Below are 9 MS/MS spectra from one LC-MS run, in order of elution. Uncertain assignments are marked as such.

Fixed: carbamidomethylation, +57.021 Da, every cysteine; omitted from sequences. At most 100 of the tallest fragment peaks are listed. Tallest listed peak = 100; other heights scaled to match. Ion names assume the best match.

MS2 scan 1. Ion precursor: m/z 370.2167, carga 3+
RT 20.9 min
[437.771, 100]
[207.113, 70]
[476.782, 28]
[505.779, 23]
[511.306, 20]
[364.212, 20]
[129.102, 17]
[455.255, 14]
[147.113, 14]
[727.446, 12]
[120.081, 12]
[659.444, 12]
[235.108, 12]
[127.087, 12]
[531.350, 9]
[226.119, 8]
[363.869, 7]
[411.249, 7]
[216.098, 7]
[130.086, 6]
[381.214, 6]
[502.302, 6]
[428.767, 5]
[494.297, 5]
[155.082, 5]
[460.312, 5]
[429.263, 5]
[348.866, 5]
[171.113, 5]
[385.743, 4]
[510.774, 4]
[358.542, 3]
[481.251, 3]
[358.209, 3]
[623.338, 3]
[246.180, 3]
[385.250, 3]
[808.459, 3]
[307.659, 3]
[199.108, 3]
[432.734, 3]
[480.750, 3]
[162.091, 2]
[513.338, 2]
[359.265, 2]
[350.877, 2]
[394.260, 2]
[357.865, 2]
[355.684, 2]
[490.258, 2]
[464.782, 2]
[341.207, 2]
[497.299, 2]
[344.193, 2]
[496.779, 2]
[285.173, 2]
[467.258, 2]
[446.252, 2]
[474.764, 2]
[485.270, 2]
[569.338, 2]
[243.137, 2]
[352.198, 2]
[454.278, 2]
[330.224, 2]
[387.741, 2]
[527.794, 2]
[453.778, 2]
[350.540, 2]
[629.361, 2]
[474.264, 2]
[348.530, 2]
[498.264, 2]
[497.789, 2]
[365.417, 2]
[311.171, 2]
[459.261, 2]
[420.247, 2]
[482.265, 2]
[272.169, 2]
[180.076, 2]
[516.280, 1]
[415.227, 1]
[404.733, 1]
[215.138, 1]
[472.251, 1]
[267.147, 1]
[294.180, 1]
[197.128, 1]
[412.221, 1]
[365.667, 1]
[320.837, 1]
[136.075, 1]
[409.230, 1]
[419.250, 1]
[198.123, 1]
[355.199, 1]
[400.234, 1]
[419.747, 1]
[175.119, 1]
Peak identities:
y1 +K	147.113
y2 +V	246.180
y3 +L	359.265
y4 +T	460.312
y5 +A	531.350
y6 +K	659.444
y6^2	330.224
y8^2 +SQ	437.771
y9^2 +F	511.306
y9^3	341.207
b2 +SF	235.108
y1-H2O	129.102
y1-NH3	130.086
y5-H2O	513.338
y7-H2O^2	385.250
y7-NH3^2	385.743
y8-H2O^2	428.767
y8-NH3^2	429.263
y9-H2O^2	502.302
a2	207.113
prec-H2O^3	364.212
internal TL-H2O	197.128
internal TL	215.138
internal SQ	216.098
internal SQK	344.193
internal SQKA	415.227
F immonium	120.081
Top candidate: SFSQKATLVK [very high]
Order not fixed by the main ion series: S3-Q4

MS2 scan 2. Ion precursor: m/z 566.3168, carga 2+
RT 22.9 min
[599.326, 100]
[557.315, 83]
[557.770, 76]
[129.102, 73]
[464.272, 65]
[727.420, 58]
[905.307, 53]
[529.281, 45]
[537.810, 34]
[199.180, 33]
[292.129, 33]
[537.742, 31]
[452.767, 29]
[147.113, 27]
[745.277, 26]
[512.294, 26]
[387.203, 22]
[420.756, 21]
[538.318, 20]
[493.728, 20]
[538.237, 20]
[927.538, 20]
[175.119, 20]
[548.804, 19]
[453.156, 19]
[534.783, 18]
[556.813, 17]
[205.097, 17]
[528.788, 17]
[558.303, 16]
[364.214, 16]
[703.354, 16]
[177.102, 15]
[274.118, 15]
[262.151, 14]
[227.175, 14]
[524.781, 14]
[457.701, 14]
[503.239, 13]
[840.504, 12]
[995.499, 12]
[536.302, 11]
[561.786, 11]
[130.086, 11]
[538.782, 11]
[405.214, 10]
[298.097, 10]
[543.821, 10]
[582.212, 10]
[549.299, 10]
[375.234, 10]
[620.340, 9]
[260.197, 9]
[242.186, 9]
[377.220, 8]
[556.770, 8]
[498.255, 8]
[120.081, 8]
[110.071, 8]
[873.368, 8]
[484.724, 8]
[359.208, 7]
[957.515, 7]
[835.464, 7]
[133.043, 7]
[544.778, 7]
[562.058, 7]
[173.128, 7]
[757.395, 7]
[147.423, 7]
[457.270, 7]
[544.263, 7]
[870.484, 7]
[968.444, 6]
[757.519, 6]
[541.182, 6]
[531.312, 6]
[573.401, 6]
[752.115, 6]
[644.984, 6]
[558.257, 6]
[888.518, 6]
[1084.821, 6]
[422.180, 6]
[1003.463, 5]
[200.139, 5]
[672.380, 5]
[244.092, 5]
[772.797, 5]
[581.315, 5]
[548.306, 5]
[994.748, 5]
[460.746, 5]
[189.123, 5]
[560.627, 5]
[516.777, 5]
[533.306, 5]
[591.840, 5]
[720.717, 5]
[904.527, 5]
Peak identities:
y1 +R	175.119
y2 +S	262.151
y3 +L	375.234
y4 +H	512.294
y5 +S	599.326
y6 +K	727.420
y6^2	364.214
y7 +L	840.504
y7^2	420.756
y8 +S	927.538
y8^2	464.272
y9^2 +F	537.810
b2 +GF	205.097
b3 +S	292.129
b4 +L	405.214
b5 +K	533.306
b6 +S	620.340
b7 +H	757.395
b8 +L	870.484
b9 +S	957.515
y5-H2O	581.315
b3-H2O	274.118
b4-H2O	387.203
a2	177.102
a4	377.220
prec-H2O^2	557.315
H immonium	110.071
F immonium	120.081
Top candidate: GFSLKSHLSR [very high]
Order not fixed by the main ion series: none

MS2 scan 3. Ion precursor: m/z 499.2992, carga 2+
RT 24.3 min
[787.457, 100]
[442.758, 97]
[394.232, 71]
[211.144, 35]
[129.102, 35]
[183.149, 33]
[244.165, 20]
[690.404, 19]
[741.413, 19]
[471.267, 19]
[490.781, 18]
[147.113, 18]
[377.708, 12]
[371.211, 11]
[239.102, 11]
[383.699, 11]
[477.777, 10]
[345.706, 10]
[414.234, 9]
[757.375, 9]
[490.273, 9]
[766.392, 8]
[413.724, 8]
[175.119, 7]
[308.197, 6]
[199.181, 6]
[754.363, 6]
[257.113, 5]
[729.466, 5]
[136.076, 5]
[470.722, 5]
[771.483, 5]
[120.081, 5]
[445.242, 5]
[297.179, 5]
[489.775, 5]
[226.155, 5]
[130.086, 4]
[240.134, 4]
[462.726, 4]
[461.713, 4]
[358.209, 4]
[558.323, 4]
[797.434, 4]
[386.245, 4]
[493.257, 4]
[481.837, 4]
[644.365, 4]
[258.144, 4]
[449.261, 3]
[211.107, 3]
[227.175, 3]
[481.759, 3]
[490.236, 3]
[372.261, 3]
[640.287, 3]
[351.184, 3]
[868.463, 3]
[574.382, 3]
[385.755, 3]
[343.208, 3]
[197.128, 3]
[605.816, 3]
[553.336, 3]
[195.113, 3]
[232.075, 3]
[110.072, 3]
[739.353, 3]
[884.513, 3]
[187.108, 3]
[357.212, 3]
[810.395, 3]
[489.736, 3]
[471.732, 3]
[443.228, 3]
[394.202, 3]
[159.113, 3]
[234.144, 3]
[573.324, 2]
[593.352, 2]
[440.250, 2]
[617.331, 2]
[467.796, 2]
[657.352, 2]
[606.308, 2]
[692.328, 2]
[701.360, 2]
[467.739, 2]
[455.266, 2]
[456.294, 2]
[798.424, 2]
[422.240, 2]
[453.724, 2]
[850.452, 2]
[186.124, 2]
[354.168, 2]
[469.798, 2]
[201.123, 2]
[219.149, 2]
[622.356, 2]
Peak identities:
y1 +R	175.119
y3 +PA	343.208
y4 +L	456.294
y5 +H	593.352
y5^2	297.179
y6 +P	690.404
y6^2	345.706
y7 +P	787.457
y7^2	394.232
y8 +P	884.513
y8^2	442.758
b2 +LP	211.144
b3 +P	308.197
a2	183.149
internal PP	195.113
H immonium	110.072
Top candidate: LPPPHLPAR [very high]
Order not fixed by the main ion series: P7-A8

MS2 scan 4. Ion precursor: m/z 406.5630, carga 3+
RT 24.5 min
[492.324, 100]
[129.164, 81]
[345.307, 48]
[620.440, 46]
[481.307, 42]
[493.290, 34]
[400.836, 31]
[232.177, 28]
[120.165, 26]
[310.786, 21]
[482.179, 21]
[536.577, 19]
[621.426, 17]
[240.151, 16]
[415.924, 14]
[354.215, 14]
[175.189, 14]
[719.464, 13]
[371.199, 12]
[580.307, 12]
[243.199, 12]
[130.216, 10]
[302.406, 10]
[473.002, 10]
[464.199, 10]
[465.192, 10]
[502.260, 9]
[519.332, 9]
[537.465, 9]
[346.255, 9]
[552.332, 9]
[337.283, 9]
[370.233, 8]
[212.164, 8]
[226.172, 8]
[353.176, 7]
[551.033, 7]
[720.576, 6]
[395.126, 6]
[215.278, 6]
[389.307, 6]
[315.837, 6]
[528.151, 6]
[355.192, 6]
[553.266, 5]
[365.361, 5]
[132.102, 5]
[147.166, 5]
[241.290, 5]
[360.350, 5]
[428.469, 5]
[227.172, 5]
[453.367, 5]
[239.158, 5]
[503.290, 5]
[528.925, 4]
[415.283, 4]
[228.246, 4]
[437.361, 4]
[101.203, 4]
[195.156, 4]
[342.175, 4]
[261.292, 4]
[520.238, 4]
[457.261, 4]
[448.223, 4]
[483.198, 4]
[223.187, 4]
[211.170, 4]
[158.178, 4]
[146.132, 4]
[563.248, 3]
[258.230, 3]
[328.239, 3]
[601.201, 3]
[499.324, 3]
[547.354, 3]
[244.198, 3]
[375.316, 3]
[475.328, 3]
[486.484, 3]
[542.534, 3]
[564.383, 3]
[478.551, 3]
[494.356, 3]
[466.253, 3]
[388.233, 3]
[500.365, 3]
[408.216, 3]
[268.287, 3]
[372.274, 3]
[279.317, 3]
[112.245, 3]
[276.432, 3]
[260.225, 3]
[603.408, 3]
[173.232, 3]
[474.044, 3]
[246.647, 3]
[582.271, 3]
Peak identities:
y4^2	246.647
y6 +VK	719.464
Top candidate: QQNQVKFLGR [low]

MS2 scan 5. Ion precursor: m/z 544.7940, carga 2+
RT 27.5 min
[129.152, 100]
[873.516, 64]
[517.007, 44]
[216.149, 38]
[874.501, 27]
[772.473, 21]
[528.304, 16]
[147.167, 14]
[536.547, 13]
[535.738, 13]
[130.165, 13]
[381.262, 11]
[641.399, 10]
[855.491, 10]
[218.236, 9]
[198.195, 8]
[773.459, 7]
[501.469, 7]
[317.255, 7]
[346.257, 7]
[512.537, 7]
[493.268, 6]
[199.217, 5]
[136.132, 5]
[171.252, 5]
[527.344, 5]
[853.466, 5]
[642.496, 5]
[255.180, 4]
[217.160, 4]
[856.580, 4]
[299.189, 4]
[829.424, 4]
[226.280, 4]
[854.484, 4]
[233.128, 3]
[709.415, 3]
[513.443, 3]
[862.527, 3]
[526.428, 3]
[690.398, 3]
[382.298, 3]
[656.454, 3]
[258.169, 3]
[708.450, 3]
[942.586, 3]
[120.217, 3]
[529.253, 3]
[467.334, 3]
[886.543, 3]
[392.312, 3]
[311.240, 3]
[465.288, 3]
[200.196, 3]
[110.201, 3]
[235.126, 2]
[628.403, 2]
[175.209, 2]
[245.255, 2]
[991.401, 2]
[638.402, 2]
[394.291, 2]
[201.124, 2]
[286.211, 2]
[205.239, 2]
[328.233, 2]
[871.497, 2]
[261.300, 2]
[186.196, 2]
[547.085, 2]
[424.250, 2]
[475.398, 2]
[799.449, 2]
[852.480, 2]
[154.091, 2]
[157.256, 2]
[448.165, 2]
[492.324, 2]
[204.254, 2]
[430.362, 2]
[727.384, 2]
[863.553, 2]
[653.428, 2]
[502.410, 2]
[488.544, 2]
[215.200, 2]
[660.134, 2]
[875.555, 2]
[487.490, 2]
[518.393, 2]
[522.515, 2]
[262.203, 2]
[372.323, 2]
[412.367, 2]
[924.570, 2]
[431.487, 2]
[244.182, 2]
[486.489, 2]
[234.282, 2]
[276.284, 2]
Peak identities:
y2-NH3	201.124
Top candidate: SKTMIFYAK [low]

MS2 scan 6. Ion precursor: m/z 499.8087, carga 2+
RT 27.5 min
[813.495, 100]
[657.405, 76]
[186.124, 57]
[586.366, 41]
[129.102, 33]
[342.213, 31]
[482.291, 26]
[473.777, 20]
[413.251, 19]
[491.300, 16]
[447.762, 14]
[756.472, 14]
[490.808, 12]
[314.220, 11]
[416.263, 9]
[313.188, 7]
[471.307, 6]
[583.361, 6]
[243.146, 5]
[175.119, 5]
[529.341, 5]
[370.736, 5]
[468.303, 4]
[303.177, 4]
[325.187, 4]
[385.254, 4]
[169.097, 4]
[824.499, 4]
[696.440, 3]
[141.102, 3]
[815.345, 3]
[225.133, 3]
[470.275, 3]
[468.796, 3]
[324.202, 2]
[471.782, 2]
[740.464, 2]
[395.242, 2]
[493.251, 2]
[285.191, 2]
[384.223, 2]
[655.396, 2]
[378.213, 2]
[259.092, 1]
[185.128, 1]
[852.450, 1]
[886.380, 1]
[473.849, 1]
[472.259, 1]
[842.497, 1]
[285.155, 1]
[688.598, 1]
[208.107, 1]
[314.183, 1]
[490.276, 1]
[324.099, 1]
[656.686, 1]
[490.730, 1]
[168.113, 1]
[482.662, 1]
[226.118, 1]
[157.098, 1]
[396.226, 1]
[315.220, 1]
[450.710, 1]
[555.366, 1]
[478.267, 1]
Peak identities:
y1 +R	175.119
y2 +Q	303.177
y3 +L	416.263
y4 +L	529.341
y5 +G	586.366
y6 +A	657.405
y7 +V	756.472
y8 +G	813.495
b2 +GK	186.124
b3 +G	243.146
b4 +V	342.213
b5 +A	413.251
b6 +G	470.275
b7 +L	583.361
b8 +L	696.440
b9 +Q	824.499
b2-H2O	168.113
b2-NH3	169.097
b3-H2O	225.133
b3-NH3	226.118
b4-H2O	324.202
b4-NH3	325.187
b5-H2O	395.242
b5-NH3	396.226
a4	314.220
a5	385.254
prec-H2O^2	490.808
prec-NH3^2	491.300
internal GV-CO	129.102
internal GV	157.098
internal GVAG	285.155
internal KGV	285.191
Top candidate: GKGVAGLLQR [very high]
Order not fixed by the main ion series: G1-K2

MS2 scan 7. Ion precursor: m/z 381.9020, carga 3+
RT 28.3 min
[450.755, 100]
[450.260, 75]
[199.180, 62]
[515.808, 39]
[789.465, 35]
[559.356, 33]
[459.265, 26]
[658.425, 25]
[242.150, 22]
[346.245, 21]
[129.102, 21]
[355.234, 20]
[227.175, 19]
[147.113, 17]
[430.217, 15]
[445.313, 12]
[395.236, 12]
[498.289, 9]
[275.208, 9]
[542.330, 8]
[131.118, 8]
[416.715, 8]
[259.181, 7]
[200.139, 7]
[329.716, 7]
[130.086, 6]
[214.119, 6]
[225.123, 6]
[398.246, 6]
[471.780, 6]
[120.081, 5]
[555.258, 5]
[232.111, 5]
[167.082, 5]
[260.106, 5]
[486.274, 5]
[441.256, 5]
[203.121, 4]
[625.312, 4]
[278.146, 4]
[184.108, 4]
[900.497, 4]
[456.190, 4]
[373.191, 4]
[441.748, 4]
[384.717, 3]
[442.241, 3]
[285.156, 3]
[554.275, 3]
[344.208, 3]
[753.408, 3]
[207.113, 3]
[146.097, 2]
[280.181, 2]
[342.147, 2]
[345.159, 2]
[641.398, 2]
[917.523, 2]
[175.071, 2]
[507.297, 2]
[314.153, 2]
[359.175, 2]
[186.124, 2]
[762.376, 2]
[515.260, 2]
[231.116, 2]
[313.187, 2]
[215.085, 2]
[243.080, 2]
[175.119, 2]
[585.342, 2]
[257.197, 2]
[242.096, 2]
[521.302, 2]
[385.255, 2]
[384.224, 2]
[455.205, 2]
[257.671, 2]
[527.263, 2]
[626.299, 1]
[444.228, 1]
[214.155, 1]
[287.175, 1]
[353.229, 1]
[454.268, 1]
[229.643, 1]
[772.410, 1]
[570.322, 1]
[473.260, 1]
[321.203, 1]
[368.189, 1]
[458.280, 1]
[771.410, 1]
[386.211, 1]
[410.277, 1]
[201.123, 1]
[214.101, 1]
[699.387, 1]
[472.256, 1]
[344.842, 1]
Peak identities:
y1 +K	147.113
y2 +K	275.208
y3 +A	346.245
y4 +V	445.313
y5 +N	559.356
y5^2	280.181
y6 +V	658.425
y6^2	329.716
y7 +M	789.465
y7^2	395.236
y8 +Q	917.523
y8^2	459.265
y9^2 +L	515.808
y9^3	344.208
b2 +IL	227.175
b3 +Q	355.234
b4 +M	486.274
b5 +V	585.342
b6 +N	699.387
y1-H2O	129.102
y1-NH3	130.086
y2-H2O	257.197
y5-NH3	542.330
y6-NH3	641.398
y6-NH3^2	321.203
y8-NH3	900.497
y8-NH3^2	450.755
y9-NH3^2	507.297
a2	199.180
a4	458.280
internal VN-CO	186.124
internal AK	200.139
internal MV-CO	203.121
internal VN	214.119
internal LQ-CO	214.155
internal MV	231.116
internal QM-CO	232.111
internal LQ	242.150
internal QM	260.106
internal NVA	285.156
internal VNV	313.187
internal MVN	345.159
internal QMV	359.175
internal LQM	373.191
internal VNVA	384.224
internal MVNV	444.228
internal LQMV	472.256
Top candidate: ILQMVNVAKK [very high]
Order not fixed by the main ion series: none

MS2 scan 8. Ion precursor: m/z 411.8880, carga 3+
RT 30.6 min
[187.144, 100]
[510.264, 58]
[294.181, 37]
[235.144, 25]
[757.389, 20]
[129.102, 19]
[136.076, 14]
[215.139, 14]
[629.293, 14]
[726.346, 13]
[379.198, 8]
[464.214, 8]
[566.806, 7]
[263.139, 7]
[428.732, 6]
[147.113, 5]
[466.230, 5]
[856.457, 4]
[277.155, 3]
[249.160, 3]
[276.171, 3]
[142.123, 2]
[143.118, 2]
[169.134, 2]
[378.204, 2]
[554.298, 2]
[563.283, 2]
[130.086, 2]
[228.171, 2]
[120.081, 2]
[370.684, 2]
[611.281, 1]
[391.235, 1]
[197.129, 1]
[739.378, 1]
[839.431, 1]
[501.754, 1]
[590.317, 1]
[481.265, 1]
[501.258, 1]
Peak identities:
y1 +K	147.113
y2 +F	294.181
y4 +GD	466.230
y5 +Y	629.293
y6 +K	757.389
y6^2	379.198
y7 +V	856.457
y7^2	428.732
y8^2 +Y	510.264
y9^2 +I	566.806
b2 +TI	215.139
b3 +Y	378.204
y1-H2O	129.102
y1-NH3	130.086
y2-H2O	276.171
y2-NH3	277.155
y5-H2O	611.281
y6-H2O	739.378
y6-NH3^2	370.684
y7-NH3	839.431
y8-H2O^2	501.258
y8-NH3^2	501.754
b2-H2O	197.129
a2	187.144
internal VK	228.171
internal YV-CO	235.144
internal YV	263.139
internal YVK	391.235
internal KYGD	464.214
internal YVKY	554.298
F immonium	120.081
Y immonium	136.076
Top candidate: TIYVKYGDFK [very high]
Order not fixed by the main ion series: G7-D8

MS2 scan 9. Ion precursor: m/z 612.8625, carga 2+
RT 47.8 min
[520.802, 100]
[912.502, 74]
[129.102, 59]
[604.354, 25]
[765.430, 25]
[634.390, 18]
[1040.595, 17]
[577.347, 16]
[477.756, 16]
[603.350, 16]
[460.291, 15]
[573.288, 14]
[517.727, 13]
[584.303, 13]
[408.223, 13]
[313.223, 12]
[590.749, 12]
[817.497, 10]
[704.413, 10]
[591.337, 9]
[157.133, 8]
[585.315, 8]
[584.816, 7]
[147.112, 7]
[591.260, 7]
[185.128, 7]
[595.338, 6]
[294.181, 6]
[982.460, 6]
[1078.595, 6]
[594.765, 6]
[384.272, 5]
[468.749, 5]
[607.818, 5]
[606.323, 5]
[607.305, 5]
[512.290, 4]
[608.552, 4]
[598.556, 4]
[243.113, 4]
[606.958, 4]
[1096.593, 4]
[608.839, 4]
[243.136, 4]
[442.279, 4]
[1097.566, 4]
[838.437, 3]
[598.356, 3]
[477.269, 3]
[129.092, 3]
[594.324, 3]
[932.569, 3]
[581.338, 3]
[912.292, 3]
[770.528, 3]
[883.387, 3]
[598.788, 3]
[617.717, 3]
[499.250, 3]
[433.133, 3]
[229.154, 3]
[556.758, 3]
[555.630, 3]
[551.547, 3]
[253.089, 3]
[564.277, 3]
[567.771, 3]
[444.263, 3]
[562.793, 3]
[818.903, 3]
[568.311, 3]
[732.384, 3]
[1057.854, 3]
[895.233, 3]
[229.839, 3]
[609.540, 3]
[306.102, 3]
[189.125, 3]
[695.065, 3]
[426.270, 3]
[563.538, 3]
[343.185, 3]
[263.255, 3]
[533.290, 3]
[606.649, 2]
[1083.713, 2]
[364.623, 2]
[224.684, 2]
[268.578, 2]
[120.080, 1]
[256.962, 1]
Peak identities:
y1 +K	147.112
y2 +F	294.181
y3 +N	408.223
y5 +LI	634.390
y6 +M	765.430
y7 +F	912.502
y8 +K	1040.595
y8^2	520.802
y9^2 +L	577.347
b2 +AL	185.128
b3 +K	313.223
b4 +F	460.291
b5 +M	591.337
b6 +L	704.413
b7 +I	817.497
b9 +NF	1078.595
y1-H2O	129.102
y8-NH3^2	512.290
b4-H2O	442.279
a2	157.133
prec-NH3^2	604.354
F immonium	120.080
Top candidate: ALKFMLINFK [very high]
Order not fixed by the main ion series: none

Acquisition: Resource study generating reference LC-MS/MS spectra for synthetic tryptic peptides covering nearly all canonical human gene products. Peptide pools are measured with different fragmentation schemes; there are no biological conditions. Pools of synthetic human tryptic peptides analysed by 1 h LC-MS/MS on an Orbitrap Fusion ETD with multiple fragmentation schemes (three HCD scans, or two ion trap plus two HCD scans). The data were collected using HCD fragmentation. No biological sample was used; the peptides were synthesised.